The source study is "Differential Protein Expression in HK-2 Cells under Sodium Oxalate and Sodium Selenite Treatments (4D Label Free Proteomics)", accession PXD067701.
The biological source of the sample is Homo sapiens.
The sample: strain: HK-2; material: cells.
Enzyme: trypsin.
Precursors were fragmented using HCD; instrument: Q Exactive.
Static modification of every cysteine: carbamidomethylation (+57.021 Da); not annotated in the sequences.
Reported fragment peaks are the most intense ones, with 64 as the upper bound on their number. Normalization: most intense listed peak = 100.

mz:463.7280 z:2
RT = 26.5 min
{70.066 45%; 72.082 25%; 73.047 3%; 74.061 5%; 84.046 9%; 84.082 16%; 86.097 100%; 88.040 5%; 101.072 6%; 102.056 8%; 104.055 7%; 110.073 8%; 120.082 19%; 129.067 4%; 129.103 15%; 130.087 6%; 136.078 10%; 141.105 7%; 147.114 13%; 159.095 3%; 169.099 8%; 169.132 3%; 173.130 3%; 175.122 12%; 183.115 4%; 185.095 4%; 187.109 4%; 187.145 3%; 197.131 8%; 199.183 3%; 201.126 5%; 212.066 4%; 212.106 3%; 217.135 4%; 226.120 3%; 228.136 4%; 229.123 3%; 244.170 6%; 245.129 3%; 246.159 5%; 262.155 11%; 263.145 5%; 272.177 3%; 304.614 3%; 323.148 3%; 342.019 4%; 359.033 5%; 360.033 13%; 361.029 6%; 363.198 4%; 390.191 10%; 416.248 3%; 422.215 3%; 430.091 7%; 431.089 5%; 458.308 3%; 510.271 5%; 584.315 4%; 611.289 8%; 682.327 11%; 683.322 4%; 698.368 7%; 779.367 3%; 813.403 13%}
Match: FPAFSDSR
Reliability: moderate
Alternative assignments: n/a
Precursor neutral mass: 925.441 Da
Peak assignments:
  175.122 y1
  262.155 y2
  611.289 y5
  682.327 y6
  779.367 y7
  390.191 y7++
  245.129 b2
  217.135 a2
  70.066 imm(P)
  88.040 imm(D)
  120.082 imm(F)